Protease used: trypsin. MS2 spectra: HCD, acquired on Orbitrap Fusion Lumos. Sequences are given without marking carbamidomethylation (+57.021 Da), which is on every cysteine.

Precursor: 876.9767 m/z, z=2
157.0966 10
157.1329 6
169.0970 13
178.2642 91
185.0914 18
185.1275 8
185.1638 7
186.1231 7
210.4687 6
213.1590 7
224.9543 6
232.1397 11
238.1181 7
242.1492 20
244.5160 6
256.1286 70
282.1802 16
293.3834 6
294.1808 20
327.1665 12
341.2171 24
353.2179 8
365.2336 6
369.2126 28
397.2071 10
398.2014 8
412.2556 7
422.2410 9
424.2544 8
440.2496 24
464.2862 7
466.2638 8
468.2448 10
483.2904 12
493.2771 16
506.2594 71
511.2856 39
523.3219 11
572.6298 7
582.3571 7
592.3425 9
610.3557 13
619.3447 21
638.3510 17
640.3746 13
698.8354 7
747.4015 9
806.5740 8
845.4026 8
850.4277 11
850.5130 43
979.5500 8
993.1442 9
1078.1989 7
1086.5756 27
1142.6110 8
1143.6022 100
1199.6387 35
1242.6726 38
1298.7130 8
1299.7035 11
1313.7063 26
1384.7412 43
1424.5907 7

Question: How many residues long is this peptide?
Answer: 17 residues.

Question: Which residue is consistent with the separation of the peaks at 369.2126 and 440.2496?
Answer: They sit 71.0370 apart, and that matches alanine (A) (residue mass 71.0371).

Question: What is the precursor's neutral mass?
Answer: 1751.939 Da. Working: subtract the proton mass 1.00728 from the m/z, then multiply by 2.

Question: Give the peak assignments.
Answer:
  294.1808 y2
  506.2594 y4
  619.3447 y5
  747.4015 y6
  1086.5756 y9
  1143.6022 y10
  1242.6726 y11
  1313.7063 y12
  1384.7412 y13
  185.0914 b2
  256.1286 b3
  369.2126 b4
  440.2496 b5
  511.2856 b6
  610.3557 b7
  238.1181 b3-H2O
  422.2410 b5-H2O
  493.2771 b6-H2O
  592.3425 b7-H2O
  157.0966 a2
  341.2171 a4
  412.2556 a5
  483.2904 a6
  582.3571 a7
  157.1329 internal AI-CO
  169.0970 internal PA
  185.1275 internal AI
  242.1492 internal QL
  282.1802 internal PAI
  353.2179 internal PAIA
  397.2071 internal GPIE
  424.2544 internal PAIAA
  468.2448 internal PIEQ
  523.3219 internal PAIAAV

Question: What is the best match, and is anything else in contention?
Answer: SPAIAAVGPIEQLPDFK
Estimated confidence: near certain, 99%
Further peaks fit a co-eluting peptide: VLIQVGYEPLPPTIGR (2+), giving b2 213.1590, y2 232.1397, y6 640.3746, y8 850.5130, y9 979.5500, y10 1142.6110, y11 1199.6387, y12 1298.7130